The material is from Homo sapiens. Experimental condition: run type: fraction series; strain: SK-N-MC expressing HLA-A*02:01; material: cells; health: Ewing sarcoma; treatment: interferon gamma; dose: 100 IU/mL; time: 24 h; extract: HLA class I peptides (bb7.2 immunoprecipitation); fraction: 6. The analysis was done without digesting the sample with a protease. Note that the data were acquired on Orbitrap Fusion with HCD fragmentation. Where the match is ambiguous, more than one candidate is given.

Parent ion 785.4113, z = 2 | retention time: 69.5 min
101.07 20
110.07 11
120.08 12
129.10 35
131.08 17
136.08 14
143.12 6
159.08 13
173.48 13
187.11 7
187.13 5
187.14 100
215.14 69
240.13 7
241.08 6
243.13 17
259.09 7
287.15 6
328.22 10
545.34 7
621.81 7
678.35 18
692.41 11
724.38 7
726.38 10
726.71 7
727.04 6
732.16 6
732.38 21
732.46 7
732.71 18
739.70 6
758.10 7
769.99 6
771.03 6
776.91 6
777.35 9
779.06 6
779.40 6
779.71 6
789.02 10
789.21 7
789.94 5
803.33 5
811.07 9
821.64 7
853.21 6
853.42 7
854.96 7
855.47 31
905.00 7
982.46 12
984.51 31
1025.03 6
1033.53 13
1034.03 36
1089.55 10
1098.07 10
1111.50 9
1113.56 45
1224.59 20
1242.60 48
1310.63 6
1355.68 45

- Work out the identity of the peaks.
  545.34 is y4; 692.41 is y5 +F; 855.47 is y6 +Y; 984.51 is y7 +E; 1113.56 is y8 +E; 1242.60 is y9 +E; 621.81 is y9²⁺; 1355.68 is y10 +L; 678.35 is y10²⁺; 215.14 is b2 +TL; 328.22 is b3 +L; 1310.63 is b10; 1224.59 is y9-H2O; 726.38 is y11-NH3²⁺; 187.14 is a2; 241.08 is internal-EE-H2O; 243.13 is internal-LE; 259.09 is internal-EE; 120.08 is imm. F; 136.08 is imm. Y

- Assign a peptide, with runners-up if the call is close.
  TLLEEEYFREKL
Confidence in the match: near certain
Other possibilities: n/a

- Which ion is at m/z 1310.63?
  m/z 1310.63 is assigned as b10, that is, the first 10 residues (TLLEEEYFRE), charge 1+.